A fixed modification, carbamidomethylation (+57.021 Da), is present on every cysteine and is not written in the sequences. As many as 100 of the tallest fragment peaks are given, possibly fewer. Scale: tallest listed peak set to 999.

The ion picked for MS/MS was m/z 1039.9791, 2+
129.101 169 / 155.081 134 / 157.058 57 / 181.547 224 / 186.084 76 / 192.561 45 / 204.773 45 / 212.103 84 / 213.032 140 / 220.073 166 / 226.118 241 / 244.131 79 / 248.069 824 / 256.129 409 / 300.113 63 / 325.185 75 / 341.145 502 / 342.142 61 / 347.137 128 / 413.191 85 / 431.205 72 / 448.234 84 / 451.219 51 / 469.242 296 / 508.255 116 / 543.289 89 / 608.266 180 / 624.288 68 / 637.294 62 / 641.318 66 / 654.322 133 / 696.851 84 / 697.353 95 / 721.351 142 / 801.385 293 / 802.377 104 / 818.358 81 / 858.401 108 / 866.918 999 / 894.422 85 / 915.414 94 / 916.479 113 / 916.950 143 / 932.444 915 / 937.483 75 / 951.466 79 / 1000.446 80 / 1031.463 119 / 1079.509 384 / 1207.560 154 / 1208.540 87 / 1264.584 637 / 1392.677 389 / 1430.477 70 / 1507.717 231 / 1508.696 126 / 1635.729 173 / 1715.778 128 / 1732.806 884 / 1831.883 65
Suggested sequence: SCVPGADKGQFPNLCRLC
Certainty: secure, 99%
Theoretical neutral mass: 2077.9496 Da; Precursor error: -2.9 ppm; Share of listed intensity explained: 73%; Bonds covered: 12 of 17; Taxon: Homo sapiens; Precursor neutral mass: 2077.944 Da; Residues whose order the peaks leave open: S1-C2, P4-A6, P12-N13, L17-C18
Identified fragments:
448.234 y(3)
608.266 y(4)
721.351 y(5)
932.444 y(7)
1079.509 y(8)
1207.560 y(9)
1264.584 y(10)
1392.677 y(11)
696.851 y(11)^2+
1507.717 y(12)
1732.806 y(15)
866.918 y(15)^2+
1831.883 y(16)
248.069 b(2)
347.137 b(3)
1000.446 b(10)
894.422 b(16)^2+
431.205 y(3)-NH3
818.358 y(6)-NH3
915.414 y(7)-NH3
624.288 y(10)-NH3^2+
1715.778 y(15)-NH3
858.401 y(15)-NH3^2+
220.073 a(2)
1031.463 precursor-NH3^2+
155.081 int(PG)
212.103 int(PN)
226.118 int(PGA)
325.185 int(PNL)
341.145 int(PGAD)
469.242 int(PGADK)
641.318 int(PNLCR)
697.353 y(11)^2+ isotope

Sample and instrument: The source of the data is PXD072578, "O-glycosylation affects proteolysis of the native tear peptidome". The sample under study is from Homo sapiens. The sample: material: tear fluid; extract: endogenous peptides (10 kDa filtrate). Protease treatment was omitted before the peptides were measured. The spectra come from Orbitrap Eclipse, and fragmentation was by HCD.